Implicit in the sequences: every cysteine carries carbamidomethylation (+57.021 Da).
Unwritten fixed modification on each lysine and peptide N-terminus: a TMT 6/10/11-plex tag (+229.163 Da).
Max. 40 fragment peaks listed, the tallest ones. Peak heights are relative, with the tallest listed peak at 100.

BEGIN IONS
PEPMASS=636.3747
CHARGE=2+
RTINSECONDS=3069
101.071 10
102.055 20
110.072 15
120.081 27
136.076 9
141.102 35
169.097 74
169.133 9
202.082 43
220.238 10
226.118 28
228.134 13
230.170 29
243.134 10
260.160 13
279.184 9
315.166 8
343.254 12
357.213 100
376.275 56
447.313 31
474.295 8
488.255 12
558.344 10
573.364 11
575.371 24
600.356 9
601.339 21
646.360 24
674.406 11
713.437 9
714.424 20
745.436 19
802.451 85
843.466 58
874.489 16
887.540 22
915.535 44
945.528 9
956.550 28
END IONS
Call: LSTDVGIPAGL (very strong)
Monoisotopic mass: 1270.7336 Da
Error: +1.0 ppm
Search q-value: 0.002
Protein: Iron-containing alcohol dehydrogenase (DQK91_21595, A0A6P1Z9T4)
Protein's organism: Oceanidesulfovibrio marinus
Precursor neutral mass: 1270.735 Da
Residues whose order the peaks leave open: S2-D4, V5-G6, A9-L11
Fragment annotation:
- y(3) +AGL, 260.160
- y(4) +P, 357.213
- b(1) +L, 343.254
- b(4) +STD, 646.360
- b(6) +VG, 802.451
- b(7) +I, 915.535
- a(7), 887.540
- internal-PAG, 226.118
- whole tag, 230.170

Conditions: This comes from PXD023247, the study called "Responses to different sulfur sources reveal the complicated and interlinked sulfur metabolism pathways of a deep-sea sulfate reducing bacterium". Source organism: Oceanidesulfovibrio marinus. Experimental condition: run type: fraction series; strain: CS1; material: cells. For digestion, trypsin was used. Acquisition: HCD on Q Exactive Plus.